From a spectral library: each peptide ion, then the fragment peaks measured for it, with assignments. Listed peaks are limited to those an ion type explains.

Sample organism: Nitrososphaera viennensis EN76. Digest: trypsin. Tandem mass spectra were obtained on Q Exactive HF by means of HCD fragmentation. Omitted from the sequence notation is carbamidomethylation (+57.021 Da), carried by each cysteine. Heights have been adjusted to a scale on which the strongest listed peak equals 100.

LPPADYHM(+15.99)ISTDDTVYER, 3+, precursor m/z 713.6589
175.118 12 y1+
183.148 51 a2+
201.123 3 internal-IS
211.143 28 b2+
284.123 12 internal-PAD
301.128 5 internal-YH
381.175 5 internal-PPAD
447.185 4 internal-PADY
467.223 8 y3+
471.211 9 b8++
566.290 6 y4+
584.243 11 internal-PADYH
643.614 7 y16+++
667.339 20 y5+
675.964 48 y17+++
681.295 7 internal-PPADYH
709.828 6 y12-CH4SO++
731.279 10 internal-PADYHM(+15.99)
741.826 7 y12++
782.364 17 y6+
823.359 9 y13++
880.873 3 y14++
884.392 3 y15-CH4SO++
897.391 12 y7+
916.393 5 y15++
932.917 43 y16-CH4SO++
955.908 5 y16-H2O++
964.916 100 y16++
981.439 4 y17-CH4SO++
981.945 5 y17-CH4SO++ M+1
998.439 22 y8+
1013.445 10 y17++
1085.470 50 y9+
1198.554 28 y10+
1281.589 19 y11-CH4SO+
1345.585 10 y11+
1418.651 6 y12-CH4SO+
1482.651 3 y12+
Estimated confidence: 0.99